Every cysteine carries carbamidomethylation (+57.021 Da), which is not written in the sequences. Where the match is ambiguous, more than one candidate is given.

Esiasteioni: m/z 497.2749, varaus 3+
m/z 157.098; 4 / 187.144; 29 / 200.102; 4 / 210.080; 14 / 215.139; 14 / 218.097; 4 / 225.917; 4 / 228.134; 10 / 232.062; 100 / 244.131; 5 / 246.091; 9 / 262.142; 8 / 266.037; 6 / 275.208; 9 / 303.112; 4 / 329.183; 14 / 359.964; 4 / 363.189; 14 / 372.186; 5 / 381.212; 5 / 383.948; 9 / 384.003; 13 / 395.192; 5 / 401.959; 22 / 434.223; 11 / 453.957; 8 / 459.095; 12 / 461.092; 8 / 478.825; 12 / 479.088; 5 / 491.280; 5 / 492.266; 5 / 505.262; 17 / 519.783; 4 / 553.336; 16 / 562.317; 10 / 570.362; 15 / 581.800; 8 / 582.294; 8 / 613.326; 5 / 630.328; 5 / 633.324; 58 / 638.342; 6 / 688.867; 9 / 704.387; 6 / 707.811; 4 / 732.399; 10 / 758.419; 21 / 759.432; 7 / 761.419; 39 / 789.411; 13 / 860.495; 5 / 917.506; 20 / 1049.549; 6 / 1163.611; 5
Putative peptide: ITLNMGVGAAATDKK [confident, 99%]
PTMs: none; Calculated mass: 1488.7970 Da; Explained intensity: 30%; Bonds covered: 10 of 14; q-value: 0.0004; Precursor neutral mass: 1488.803 Da; Residues the ladder does not order: N4-M5, T12-D13
Fragment ions: [(275.21, "y2"), (491.28, "y4"), (562.32, "y5"), (704.39, "y7"), (761.42, "y8"), (381.21, "y8^2"), (860.50, "y9"), (917.51, "y10"), (581.80, "y12^2"), (638.34, "y13^2"), (688.87, "y14^2"), (215.14, "b2"), (630.33, "b6"), (187.14, "a2"), (200.10, "internal GAA"), (228.13, "internal VGA"), (244.13, "internal AAT"), (303.11, "internal NMG"), (329.18, "internal TLN")]

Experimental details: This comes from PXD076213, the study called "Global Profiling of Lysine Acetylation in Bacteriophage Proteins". The study profiles lysine acetylation across the proteome of the Acinetobacter baumannii phage vB_AbaM_DLP3. It compares purified phage particles with phage-infected host cells sampled 15 minutes after infection, and tests several protein solubilisation methods (urea, RapiGest, deoxycholate) to improve coverage. Peptides were generated by digestion with trypsin. For these measurements the instrument was Q Exactive HF and fragmentation was done by HCD.